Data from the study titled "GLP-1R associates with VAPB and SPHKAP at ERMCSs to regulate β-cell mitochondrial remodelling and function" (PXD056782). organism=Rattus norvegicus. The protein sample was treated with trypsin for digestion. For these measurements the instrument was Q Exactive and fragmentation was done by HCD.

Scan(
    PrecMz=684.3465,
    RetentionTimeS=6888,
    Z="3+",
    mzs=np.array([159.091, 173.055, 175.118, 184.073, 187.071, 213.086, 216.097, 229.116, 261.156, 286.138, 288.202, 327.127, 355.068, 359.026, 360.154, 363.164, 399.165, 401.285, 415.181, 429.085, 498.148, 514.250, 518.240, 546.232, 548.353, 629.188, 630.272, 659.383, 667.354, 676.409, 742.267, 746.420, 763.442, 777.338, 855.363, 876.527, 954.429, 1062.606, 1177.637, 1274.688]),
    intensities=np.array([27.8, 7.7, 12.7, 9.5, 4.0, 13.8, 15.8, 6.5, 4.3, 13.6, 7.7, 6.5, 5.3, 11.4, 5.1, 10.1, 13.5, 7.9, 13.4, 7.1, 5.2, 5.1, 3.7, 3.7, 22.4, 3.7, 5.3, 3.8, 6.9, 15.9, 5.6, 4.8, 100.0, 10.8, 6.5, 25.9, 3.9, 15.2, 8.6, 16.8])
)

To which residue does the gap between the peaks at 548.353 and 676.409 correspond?
Observed difference: 128.056. Matching residue: glutamine (Q). Residue mass: 128.059.

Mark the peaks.
m/z 175.118: y1 +R
m/z 288.202: y2 +L
m/z 401.285: y3 +L
m/z 548.353: y4 +F
m/z 676.409: y5 +Q
m/z 763.442: y6 +S
m/z 876.527: y7 +I
m/z 1062.606: y8 +W
m/z 1177.637: y9 +D
m/z 1274.688: y10 +P
m/z 187.071: b2 +AD
m/z 286.138: b3 +V
m/z 415.181: b4 +E
m/z 630.272: b6 +SQ
m/z 777.338: b7 +F
m/z 659.383: y5-NH3
m/z 746.420: y6-NH3
m/z 213.086: internal PD
m/z 216.097: internal SQ
m/z 229.116: internal VE
m/z 360.154: internal FPD
m/z 363.164: internal SQF
m/z 399.165: internal PDW
m/z 546.232: internal FPDW
m/z 159.091: immonium W

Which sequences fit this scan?
ADVESQFPDWISQFLLR (confidence 99%)

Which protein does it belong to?
Similar to SUN2 (Predicted), isoform CRA_a (Sun2, A6HST7), residues 464 to 480.

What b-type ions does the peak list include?
b2, b3, b4, b6 and b7.